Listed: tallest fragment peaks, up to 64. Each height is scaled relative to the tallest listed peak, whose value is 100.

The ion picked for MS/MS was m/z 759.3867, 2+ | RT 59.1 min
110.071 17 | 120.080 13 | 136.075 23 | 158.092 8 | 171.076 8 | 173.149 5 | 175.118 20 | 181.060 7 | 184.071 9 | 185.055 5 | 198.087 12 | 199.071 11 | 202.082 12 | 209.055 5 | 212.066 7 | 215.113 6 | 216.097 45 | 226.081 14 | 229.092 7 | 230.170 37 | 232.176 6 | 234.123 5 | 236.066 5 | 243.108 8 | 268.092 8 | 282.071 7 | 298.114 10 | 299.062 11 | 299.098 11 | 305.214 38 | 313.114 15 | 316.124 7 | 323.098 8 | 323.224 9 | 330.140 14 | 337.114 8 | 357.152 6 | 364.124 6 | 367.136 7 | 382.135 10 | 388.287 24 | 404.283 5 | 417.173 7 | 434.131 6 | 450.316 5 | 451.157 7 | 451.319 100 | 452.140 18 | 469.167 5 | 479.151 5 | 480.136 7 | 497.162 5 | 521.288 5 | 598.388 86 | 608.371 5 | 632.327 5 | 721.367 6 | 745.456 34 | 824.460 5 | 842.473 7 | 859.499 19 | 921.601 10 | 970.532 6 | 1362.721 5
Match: TNNSNQNFFK[TMTpro] (99%)
Mods: a TMTpro tag on K10 | Chemical formula: C60[13C]7H101N17[15N]2O21 | Cleavages seen: 7 of 9 | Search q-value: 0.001 | Protein match: General vesicular transport factor p115 (Uso1, Q9Z1Z0) | Position in protein: 242-251 | Measured neutral mass: 1516.759 Da
Marked peaks:
110.071 17 ? | 120.080 13 imm. F | 136.075 23 ? | 158.092 8 ? | 171.076 8 ? | 173.149 5 ? | 175.118 20 ? | 181.060 7 ? | 184.071 9 int. NS-H2O | 185.055 5 ? | 198.087 12 b_2-H2O | 199.071 11 b_2-NH3 | 202.082 12 int. NS | 209.055 5 ? | 212.066 7 ? | 215.113 6 int. NQ-CO | 216.097 45 b_2 | 226.081 14 ? | 229.092 7 int. NN | 230.170 37 ? | 232.176 6 ? | 234.123 5 ? | 236.066 5 ? | 243.108 8 int. NQ | 268.092 8 ? | 282.071 7 ? | 298.114 10 int. NNS-H2O | 299.062 11 ? | 299.098 11 ? | 305.214 38 tag ion | 313.114 15 b_3-NH3 | 316.124 7 int. NNS | 323.098 8 ? | 323.224 9 ? | 330.140 14 b_3 | 337.114 8 ? | 357.152 6 int. NQN | 364.124 6 ? | 367.136 7 ? | 382.135 10 ? | 388.287 24 ? | 404.283 5 ? | 417.173 7 b_4 | 434.131 6 ? | 450.316 5 ? | 451.157 7 ? | 451.319 100 y_1 | 452.140 18 ? | 469.167 5 ? | 479.151 5 ? | 480.136 7 ? | 497.162 5 ? | 521.288 5 ? | 598.388 86 y_2 | 608.371 5 ? | 632.327 5 ? | 721.367 6 ? | 745.456 34 y_3 | 824.460 5 ? | 842.473 7 y_4-NH3 | 859.499 19 y_4 | 921.601 10 ? | 970.532 6 y_5-NH3 | 1362.721 5 ?

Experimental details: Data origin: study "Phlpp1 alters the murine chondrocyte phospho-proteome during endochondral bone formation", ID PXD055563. The origin of the sample is Mus musculus. Sample conditions: material: chondrocytes; extract: total protein (unenriched); fraction: 01. Protease: trypsin. Mass spectrometer: Orbitrap Fusion Lumos.